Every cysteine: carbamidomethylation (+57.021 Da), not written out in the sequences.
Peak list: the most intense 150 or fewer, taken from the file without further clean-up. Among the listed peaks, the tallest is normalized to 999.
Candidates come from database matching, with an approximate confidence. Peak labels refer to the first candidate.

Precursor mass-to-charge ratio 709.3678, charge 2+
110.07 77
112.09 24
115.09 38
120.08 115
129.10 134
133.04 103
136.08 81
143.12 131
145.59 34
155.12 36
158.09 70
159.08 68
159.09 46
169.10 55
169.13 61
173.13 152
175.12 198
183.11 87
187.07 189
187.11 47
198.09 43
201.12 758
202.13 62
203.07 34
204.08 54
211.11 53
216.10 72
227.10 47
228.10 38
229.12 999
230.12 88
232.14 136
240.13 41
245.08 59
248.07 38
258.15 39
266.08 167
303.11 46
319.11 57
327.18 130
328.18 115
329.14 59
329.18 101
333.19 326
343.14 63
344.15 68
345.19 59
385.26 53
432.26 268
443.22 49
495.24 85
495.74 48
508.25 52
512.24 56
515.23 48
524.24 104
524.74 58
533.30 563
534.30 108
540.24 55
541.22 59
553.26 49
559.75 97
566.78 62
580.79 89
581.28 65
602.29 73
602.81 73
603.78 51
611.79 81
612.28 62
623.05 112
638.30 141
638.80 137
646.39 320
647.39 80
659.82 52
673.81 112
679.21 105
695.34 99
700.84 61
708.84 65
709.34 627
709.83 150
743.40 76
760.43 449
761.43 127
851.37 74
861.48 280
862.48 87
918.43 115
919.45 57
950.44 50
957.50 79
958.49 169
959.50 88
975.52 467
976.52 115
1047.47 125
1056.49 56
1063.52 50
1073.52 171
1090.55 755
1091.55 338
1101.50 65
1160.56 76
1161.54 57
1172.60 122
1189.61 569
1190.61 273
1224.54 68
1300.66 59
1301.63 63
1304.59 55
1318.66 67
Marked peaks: y1 +R (175.12), y2 +G (232.14), y3 +T (333.19), y4 +V (432.26), y5 +T (533.30), y6 +L (646.39), y7 +N (760.43), y8 +T (861.48), y9 +N (975.52), y10 +D (1090.55), y11 +V (1189.61), y12 +E (1318.66), b2 +VE (229.12), b4 +VD (443.22), y1-NH3 (158.09), y7-NH3 (743.40), y9-NH3 (958.49), y10-NH3 (1073.52), y11-NH3 (1172.60), y12-H2O (1300.66), y12-NH3 (1301.63), b2-H2O (211.11), a2 (201.12), internal TG (159.08), internal NT-H2O (198.09), internal NT (216.10), internal VDN (329.14), internal TNL (329.18), internal EVD (344.15), imm(R-NH3) (112.09), a2 isotope (202.13), b2 isotope (230.12), y5 isotope (534.30), y6 isotope (647.39), y7 isotope (761.43), y8 isotope (862.48), y9-NH3 isotope (959.50), y9 isotope (976.52), y10 isotope (1091.55), y11 isotope (1190.61)
Assignment: VEVDNTNLTVTGR - confident
Precursor error: +0.1 ppm; Explained intensity: 58%; Precursor neutral mass: 1416.721 Da; Order taken from the database: none

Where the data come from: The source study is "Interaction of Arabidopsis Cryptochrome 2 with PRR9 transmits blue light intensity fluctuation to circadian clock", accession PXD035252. This one is from Arabidopsis thaliana. The study asks how blue light intensity reaches the Arabidopsis circadian clock, showing that CRY2 binds the clock protein PRR9 and limits its phosphorylation. Immunoprecipitation-mass spectrometry of PRR9-GFP from blue-light-exposed transgenic seedlings, in biological replicates, was used to map in vivo PRR9 phosphorylation sites. Two-week-old PRR9:PRR9-GFP seedlings, 5 h blue light; GFP-Trap immunoprecipitation, on-bead trypsin digestion; 20 cm EASY-Spray C18 nanoLC, 75 min gradient; Orbitrap Fusion Lumos DDA with HCD; Proteome Discoverer 2.4 with phosphorylation as variable modification. The sample: genotype: PRR9:PRR9-GFP transgenic; material: seedlings; treatment: blue light 40 µmol m-2 s-1; time: 5 h blue light from ZT0 (ZT5); medium: MS medium with 3% sucrose; extract: GFP-Trap immunoprecipitation of PRR9-GFP, on-bead trypsin digest. For digestion, trypsin was used. Fragmentation by HCD; spectra measured on Orbitrap Fusion Lumos.